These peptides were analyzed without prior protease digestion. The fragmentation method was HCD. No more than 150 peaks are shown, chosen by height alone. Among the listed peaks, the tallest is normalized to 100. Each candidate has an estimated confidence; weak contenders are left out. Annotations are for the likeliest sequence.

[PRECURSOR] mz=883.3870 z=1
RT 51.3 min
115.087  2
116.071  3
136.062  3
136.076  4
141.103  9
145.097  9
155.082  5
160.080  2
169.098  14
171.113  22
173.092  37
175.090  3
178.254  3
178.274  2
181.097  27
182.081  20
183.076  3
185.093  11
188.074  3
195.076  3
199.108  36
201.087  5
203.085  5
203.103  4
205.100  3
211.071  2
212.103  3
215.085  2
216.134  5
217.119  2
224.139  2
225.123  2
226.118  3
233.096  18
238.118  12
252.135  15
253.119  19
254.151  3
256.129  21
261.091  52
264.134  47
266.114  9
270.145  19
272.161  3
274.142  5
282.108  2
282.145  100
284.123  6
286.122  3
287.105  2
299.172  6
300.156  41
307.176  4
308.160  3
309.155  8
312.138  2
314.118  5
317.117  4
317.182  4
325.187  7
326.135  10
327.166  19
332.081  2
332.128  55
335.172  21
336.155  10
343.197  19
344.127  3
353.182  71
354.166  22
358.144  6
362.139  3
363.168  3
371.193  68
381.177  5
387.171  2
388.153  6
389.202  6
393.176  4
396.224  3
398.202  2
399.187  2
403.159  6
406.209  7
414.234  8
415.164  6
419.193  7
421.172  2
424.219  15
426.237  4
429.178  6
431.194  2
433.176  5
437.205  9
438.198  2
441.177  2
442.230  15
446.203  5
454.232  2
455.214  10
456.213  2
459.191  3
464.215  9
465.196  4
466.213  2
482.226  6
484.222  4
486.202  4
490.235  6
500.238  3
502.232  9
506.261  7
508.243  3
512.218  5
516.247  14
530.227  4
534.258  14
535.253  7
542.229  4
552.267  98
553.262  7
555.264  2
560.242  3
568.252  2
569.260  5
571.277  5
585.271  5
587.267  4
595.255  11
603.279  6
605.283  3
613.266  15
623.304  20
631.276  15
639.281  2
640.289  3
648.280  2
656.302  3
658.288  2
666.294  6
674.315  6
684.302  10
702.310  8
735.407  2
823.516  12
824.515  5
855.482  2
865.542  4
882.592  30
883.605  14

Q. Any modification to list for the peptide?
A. No modification to report.

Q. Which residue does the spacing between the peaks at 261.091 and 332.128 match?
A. A residue mass of 71.037, that of alanine (A), matches the observed gap of 71.037.

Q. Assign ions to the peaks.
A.
m/z 182.081: y1
m/z 253.119: y2
m/z 354.166: y3
m/z 455.214: y4
m/z 552.267: y5
m/z 623.304: y6
m/z 261.091: b2
m/z 332.128: b3
m/z 429.178: b4
m/z 530.227: b5
m/z 631.276: b6
m/z 702.310: b7
m/z 336.155: y3-H2O
m/z 437.205: y4-H2O
m/z 534.258: y5-H2O
m/z 512.218: b5-H2O
m/z 613.266: b6-H2O
m/z 684.302: b7-H2O
m/z 233.096: a2
m/z 502.232: a5
m/z 603.279: a6
m/z 674.315: a7
m/z 252.135: int APT-H2O
m/z 256.129: int TTA-H2O
m/z 270.145: int APT
m/z 274.142: int TTA
m/z 282.145: int PTT-H2O
m/z 300.156: int PTT
m/z 371.193: int APTT
m/z 399.187: int EAPT
m/z 136.076: imm. Y
m/z 456.213: y4 isotope

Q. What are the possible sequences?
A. MEAPTTAY (0.99)

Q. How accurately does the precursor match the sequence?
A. Computed m/z 883.3866, giving +0.5 ppm error.

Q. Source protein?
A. Hematopoietic lineage cell-specific protein (HCLS1, P14317), residues 215 to 222.